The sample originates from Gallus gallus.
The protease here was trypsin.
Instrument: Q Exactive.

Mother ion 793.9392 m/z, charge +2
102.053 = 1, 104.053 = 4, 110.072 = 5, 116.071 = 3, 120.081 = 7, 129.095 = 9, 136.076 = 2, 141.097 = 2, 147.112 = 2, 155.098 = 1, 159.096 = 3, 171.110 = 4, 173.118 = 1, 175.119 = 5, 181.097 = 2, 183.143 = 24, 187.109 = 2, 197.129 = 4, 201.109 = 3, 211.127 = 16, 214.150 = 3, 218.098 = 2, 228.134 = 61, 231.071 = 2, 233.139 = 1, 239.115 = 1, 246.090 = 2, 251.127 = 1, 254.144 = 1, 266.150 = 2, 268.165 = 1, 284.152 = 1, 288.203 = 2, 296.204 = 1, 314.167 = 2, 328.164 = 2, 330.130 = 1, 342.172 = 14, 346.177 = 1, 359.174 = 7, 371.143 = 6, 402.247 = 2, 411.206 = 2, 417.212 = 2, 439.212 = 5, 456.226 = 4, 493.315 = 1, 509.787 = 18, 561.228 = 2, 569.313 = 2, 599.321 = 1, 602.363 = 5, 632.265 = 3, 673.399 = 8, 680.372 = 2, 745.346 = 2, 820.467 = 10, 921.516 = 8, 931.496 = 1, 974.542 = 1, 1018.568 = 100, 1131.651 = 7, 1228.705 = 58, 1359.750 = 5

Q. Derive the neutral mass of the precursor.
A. 1585.864 Da, found by subtracting 1.00728 from the m/z and multiplying the difference by 2.

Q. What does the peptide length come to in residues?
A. A total of 14 residues.

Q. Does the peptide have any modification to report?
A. Negative.

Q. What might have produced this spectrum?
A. INMPIPTFASLNLR
Est. probability: 99%

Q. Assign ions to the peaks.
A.
imm M 104.053
imm F 120.081
y1 175.119
b2 228.134
internal-NM 246.090
y2 288.203
internal-PTF-H2O 328.164
internal-PTF 346.177
b3 359.174
y3 402.247
internal-PTFA 417.212
b4 456.226
y9^2 509.787
b5 569.313
y5 602.363
y6 673.399
y12^2 680.372
y7 820.467
y8 921.516
y9 1018.568
y10 1131.651
y11 1228.705
y12 1359.750

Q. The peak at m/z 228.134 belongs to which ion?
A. Peak at m/z 228.134, assigned b2: the first 2 residues (IN), charge 1+.

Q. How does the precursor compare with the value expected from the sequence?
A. Theoretical m/z 793.9398; mass error -0.7 ppm.

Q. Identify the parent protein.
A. Vimentin (VIM, P09654), residues 405 to 418 (shared; other genes: 1).